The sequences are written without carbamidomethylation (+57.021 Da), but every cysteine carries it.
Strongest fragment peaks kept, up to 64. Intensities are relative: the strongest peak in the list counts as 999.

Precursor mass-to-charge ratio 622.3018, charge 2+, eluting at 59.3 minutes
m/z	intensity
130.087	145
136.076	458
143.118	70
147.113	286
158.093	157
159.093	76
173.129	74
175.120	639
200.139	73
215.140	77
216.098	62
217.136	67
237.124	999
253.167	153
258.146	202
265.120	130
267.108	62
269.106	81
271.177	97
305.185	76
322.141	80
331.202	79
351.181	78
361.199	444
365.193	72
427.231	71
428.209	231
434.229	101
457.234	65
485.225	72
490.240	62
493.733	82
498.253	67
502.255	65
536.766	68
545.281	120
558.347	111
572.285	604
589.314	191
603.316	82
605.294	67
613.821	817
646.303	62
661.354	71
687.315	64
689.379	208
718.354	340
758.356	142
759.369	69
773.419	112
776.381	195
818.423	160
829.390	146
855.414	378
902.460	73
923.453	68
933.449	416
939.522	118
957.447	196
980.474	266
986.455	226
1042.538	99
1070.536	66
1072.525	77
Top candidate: SGIMHEVEWR (0.99)
Modifications: none | Molecular formula: C54H82N16O16S | Bond coverage: 7 of 9 | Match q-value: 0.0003 | Source protein: Signal recognition particle subunit SRP68 (SRP68, Q0N2R7) | Location: 261-270 | Taxon: Bombyx mori | Observed mass: 1242.589 Da
Explained peaks: 158.093 (y1-NH3+); 159.093 (imm W); 175.120 (y1+); 258.146 (b3+); 361.199 (y2+); 428.209 (y6++); 490.240 (y3+); 493.733 (y7++); 572.285 (y4-NH3+); 589.314 (y4+); 718.354 (y5+); 855.414 (y6+); 986.455 (y7+)

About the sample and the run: The sample under study is from Bombyx mori. Sample conditions: material: whole animal; time: pupa, day 3 post-pupation; stage: pupa. Protein digestion was performed with trypsin. Spectra were recorded on Orbitrap Exploris 480 using HCD fragmentation.